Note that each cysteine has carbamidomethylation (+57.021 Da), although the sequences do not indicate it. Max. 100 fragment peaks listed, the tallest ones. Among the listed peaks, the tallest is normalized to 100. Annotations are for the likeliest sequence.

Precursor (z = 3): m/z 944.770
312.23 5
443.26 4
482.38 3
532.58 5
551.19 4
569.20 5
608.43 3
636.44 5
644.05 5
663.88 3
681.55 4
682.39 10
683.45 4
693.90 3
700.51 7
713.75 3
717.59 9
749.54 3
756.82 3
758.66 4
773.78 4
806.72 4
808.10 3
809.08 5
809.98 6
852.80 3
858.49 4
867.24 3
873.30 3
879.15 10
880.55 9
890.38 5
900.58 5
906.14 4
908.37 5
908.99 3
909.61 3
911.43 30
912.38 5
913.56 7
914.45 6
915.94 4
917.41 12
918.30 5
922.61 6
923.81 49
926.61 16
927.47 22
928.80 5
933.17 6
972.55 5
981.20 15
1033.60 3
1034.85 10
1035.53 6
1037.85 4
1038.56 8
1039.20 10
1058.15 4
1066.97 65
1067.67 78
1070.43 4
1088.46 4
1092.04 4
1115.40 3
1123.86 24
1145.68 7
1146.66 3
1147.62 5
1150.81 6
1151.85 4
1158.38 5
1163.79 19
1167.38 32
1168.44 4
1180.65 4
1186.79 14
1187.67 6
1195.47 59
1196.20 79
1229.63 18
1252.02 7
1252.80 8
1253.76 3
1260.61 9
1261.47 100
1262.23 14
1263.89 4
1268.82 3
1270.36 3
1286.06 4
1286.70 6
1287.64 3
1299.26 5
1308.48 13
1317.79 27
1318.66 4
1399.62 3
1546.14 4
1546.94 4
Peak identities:
1115.40 → y9
1229.63 → y10 +N
717.59 → y12++ +FG
917.41 → y16++
981.20 → y17++ +Q
1038.56 → y18++ +D
1066.97 → y19++ +G
1123.86 → y20++ +I
1167.38 → y21++ +S
1195.47 → y22++ +G
1261.47 → y23++ +M
1317.79 → y24++ +I
879.15 → y24+++
911.43 → y25+++ +P
312.23 → b3 +TPI
443.26 → b4 +M
1399.62 → b14
1186.79 → y22-H2O++
682.39 → b7-H2O
923.81 → b18-H2O++
1308.48 → b24++ or y24-H2O++
683.45 → b7-H2O isotope
Call: TPIMGSIGDQQSALFGNM(ox)CFEKGEAK
Estimated confidence: confident, 99%
Elemental formula: C120H190N32O41S3; Cleavages seen: 13 of 25; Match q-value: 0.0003; Protein's organism: Trypanosoma brucei; Order not fixed by the main ion series: Q11-L14, F15-G16, M18-K26

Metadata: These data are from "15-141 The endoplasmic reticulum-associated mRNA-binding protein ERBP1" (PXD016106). The origin of the sample is Trypanosoma brucei. Proteolysis: trypsin. Tandem mass spectra were obtained on LTQ Orbitrap by means of CID fragmentation. The fragment scans are low resolution (about ±0.5 m/z).